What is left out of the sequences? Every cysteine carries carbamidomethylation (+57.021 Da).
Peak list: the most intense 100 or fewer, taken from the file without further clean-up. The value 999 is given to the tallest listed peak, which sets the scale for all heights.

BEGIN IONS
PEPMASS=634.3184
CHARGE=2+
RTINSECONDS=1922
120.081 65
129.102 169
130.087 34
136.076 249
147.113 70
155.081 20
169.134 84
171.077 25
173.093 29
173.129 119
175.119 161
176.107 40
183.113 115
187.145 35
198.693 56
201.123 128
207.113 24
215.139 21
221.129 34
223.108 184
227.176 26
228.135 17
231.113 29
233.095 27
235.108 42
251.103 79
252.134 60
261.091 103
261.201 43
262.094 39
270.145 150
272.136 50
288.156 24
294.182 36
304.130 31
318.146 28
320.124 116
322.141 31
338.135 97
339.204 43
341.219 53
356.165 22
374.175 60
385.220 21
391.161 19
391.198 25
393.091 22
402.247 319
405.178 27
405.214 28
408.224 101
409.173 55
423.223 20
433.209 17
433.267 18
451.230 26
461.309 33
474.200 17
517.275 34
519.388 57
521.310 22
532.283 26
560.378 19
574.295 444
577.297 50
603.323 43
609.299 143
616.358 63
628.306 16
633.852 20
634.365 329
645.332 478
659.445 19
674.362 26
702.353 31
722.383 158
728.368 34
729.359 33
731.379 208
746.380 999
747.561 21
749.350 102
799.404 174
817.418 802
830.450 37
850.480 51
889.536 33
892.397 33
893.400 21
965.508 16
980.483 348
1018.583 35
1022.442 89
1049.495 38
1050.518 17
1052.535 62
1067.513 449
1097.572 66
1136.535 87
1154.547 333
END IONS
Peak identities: 175.12 y1 | 402.25 y3 | 517.28 y4 | 574.30 y5 | 645.33 y6 | 746.38 y7 | 817.42 y8 | 980.48 y9 | 1067.51 y10 | 1154.55 y11 | 201.12 b2 | 288.16 b3 | 272.14 y2-17 | 385.22 y3-17 | 628.31 y6-17 | 728.37 y7-18 | 729.36 y7-17 | 799.40 y8-18 | 1049.50 y10-18 | 1136.54 y11-18 | 183.11 b2-18 | 270.15 b3-18 | 433.21 b4-18 | 173.13 a2 | 155.08 internal AT-18 | 173.09 internal AT | 207.11 internal YA-28 | 223.11 internal SY-28 | 228.14 internal IN | 233.10 internal SY-18 | 235.11 internal YA | 251.10 internal SY | 304.13 internal SYA-18 | 320.12 internal SSY-18 | 322.14 internal SYA | 338.14 internal SSY | 409.17 internal SSYA | 136.08 immonium Y
Hits: {"ISSYATAGDINR": "99%"}
Monoisotopic mass: 1266.6204 Da; Precursor error: +1.4 ppm; Matched intensity: 66%; Residues whose order the peaks leave open: I10-N11

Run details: Sample details: organism: Treponema phagedenis; material: cell pellet. The digestion used trypsin. Note that the instrument was Q Exactive.